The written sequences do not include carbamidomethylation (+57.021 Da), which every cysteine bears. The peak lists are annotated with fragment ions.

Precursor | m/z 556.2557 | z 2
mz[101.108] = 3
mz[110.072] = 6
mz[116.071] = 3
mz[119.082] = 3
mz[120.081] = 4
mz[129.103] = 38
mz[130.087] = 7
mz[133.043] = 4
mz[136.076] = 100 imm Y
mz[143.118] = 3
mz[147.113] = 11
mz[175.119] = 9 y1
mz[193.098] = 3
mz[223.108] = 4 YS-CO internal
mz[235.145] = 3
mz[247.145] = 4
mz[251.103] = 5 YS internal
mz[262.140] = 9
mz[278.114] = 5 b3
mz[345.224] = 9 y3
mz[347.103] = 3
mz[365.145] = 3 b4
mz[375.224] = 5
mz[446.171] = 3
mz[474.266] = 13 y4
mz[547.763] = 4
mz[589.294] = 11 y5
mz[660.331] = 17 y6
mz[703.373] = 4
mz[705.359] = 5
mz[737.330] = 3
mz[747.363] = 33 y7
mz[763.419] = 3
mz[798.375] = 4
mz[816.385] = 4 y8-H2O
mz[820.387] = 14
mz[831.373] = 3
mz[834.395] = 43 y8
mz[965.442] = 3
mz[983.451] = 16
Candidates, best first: {"GGYSSADEGIR": "near certain"}
Calculated mass: 1110.4942 Da; Precursor mass error: +2.4 ppm; Matched intensity: 60%; Cleavages seen: 7 of 10; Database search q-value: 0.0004

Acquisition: Organism(s): Actinia fragacea. Conditions of this sample: extract: SDT buffer protein extract, trypsin digest. The proteins had been digested by trypsin. MS/MS on Q Exactive HF, fragmentation by HCD.